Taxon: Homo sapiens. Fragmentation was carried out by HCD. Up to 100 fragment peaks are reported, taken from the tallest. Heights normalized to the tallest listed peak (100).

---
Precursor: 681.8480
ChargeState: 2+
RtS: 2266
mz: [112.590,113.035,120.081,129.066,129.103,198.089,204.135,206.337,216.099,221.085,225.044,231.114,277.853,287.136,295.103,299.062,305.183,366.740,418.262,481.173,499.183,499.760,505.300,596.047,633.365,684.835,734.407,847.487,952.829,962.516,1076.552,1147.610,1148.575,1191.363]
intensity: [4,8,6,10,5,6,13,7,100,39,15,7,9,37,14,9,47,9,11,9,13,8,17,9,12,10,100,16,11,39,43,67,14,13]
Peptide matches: {"TNANDITQSLTGK": "very strong, 99%"}
PTMs: none
Molecular formula: C55H95N17O23
Calculated mass: 1361.6787 Da
Mass error: +2.0 ppm
From protein: Macrophage scavenger receptor types I and II (MSR1, P21757)
Position in protein: 88-100
Organism: Homo sapiens
Observed mass: 1361.681 Da
Order not shown by the fragments: T1-N2, G12-K13
Peaks accounted for: 129.103 [y(1)-H2O], 198.089 [b(2)-H2O], 204.135 [y(2)], 216.099 [b(2)], 287.136 [b(3)], 305.183 [y(3)], 418.262 [y(4)], 499.183 [b(5)-NH3], 505.300 [y(5)], 633.365 [y(6)], 734.407 [y(7)], 847.487 [y(8)], 962.516 [y(9)], 1076.552 [y(10)], 1147.610 [y(11)]